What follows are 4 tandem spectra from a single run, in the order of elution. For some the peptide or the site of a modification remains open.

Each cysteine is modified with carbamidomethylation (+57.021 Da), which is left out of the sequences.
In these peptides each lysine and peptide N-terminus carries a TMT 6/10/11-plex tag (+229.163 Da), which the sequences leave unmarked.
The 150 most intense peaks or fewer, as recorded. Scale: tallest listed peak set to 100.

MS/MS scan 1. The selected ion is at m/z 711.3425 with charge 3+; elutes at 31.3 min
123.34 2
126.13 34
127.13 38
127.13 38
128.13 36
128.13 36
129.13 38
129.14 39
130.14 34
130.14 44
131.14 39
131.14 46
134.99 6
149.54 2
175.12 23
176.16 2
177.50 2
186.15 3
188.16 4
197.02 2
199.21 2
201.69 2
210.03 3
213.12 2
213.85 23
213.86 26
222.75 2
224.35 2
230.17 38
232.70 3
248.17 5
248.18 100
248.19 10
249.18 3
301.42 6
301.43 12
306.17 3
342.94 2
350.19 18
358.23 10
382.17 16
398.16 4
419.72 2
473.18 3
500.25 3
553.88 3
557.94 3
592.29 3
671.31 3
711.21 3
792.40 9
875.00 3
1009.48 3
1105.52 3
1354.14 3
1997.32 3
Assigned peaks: no ion series assigned
Match: no peptide assigned

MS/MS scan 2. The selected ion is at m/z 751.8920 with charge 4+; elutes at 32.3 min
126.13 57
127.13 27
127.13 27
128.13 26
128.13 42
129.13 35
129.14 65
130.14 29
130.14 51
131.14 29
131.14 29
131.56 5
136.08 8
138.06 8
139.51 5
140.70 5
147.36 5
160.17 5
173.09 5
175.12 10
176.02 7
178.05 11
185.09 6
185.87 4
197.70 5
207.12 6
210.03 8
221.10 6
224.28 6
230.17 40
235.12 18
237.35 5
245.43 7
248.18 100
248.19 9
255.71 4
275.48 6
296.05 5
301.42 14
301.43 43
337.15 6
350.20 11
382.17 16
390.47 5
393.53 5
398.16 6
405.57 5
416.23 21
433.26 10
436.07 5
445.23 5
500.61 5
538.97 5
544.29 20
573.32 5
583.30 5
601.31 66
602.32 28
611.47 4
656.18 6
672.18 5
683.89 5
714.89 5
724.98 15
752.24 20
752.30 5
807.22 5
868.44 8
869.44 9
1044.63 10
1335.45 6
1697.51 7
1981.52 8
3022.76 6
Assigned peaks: no ion series assigned
Match: no confident match

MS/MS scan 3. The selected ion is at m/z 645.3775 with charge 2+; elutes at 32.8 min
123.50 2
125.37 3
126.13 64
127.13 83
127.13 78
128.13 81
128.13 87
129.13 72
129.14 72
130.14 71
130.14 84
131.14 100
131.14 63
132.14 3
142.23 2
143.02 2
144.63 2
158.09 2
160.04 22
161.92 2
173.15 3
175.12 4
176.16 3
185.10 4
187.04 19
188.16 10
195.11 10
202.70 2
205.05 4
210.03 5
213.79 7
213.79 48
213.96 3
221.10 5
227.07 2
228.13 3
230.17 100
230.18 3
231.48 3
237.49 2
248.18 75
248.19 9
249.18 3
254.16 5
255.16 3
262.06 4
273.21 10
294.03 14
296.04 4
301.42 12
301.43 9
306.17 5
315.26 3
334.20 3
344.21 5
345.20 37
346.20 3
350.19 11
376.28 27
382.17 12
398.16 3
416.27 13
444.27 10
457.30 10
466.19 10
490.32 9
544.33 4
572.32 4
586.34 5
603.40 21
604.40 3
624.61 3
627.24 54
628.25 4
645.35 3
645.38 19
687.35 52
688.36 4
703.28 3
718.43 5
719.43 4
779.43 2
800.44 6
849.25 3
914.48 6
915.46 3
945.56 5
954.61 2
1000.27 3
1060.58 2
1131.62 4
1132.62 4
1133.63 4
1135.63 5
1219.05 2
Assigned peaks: y1 = 376.28 | y2 = 490.32 | y3 = 603.40 | y4 = 718.43 | y6 = 945.56 | b1 = 345.20 | b2 = 444.27 | b3 = 572.32 | b4 = 687.35 | b5 = 800.44 | b6 = 914.48 | a2 = 416.27 | a3 = 544.33 | prec++ = 645.38 | intact tag = 230.17 | tag reporter = 126.13 | tag reporter = 127.13 | tag reporter = 127.13 | tag reporter = 128.13 | tag reporter = 128.13 | tag reporter = 129.13 | tag reporter = 129.14 | tag reporter = 130.14 | tag reporter = 130.14 | tag reporter = 131.14 | tag reporter = 131.14 | tag reporter M+1 = 132.14 | b1 M+1 = 346.20 | y3 M+1 = 604.40 | b4 M+1 = 688.36 | y4 M+1 = 719.43
Match: DVQDLNK (favoured)

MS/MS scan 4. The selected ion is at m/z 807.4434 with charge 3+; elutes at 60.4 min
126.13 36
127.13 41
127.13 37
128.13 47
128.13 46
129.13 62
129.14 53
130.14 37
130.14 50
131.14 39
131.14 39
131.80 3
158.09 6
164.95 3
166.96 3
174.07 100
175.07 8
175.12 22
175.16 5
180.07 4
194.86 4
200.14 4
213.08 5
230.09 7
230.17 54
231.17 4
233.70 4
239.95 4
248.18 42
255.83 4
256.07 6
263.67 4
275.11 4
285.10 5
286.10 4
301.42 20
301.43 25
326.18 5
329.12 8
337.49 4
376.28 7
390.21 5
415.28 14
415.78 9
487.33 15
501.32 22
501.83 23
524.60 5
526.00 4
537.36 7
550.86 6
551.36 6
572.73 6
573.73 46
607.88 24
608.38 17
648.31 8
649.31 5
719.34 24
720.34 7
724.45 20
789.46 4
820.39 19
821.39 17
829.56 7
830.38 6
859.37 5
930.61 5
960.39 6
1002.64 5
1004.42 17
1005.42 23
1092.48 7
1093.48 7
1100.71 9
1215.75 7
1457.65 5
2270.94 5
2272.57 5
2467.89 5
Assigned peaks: no ion series assigned
Match: no confident match

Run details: Sample from Mus musculus. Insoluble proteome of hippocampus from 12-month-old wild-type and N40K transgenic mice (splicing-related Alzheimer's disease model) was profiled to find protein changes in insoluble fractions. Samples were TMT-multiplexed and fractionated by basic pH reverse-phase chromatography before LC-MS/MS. Sample details: run type: fraction series; material: hippocampus; time: 12 months of age; extract: RIPA-insoluble fraction (8 M urea, 2% SDS); tmt mix: wild type and N40K transgenic; fraction: 34. The digest was prepared with trypsin. These are HCD spectra acquired on Q Exactive HF.